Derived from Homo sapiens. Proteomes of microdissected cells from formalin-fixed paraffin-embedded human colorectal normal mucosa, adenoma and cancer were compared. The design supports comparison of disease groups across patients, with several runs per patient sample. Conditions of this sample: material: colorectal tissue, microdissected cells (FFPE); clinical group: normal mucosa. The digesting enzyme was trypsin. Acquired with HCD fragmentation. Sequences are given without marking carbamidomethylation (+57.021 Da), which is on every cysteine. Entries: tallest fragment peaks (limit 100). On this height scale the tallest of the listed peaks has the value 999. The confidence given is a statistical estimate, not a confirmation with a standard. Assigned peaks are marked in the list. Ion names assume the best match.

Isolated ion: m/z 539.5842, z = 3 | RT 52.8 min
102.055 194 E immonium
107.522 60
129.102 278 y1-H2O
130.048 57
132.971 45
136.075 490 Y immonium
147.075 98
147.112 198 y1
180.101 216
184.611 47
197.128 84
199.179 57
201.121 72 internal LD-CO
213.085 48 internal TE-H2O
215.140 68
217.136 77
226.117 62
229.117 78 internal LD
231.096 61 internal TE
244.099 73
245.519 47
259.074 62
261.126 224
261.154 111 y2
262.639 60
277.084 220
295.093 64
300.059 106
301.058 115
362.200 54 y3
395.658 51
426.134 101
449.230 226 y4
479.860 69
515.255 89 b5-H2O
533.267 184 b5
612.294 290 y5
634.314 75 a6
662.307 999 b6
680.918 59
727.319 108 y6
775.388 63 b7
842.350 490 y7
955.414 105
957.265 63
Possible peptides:
  SRSTTELDDYSTNK: firm, 99%
PTMs: none
Monoisotopic mass: 1615.7326 Da
Precursor mass error: -1.1 ppm
Share of listed intensity explained: 64%
Source protein: LIM domain only protein 7 (LMO7, Q8WWI1)
Protein positions: 1421-1434
Protein's organism: Homo sapiens
Precursor neutral mass: 1615.731 Da
Residues whose order the peaks leave open: S1-T5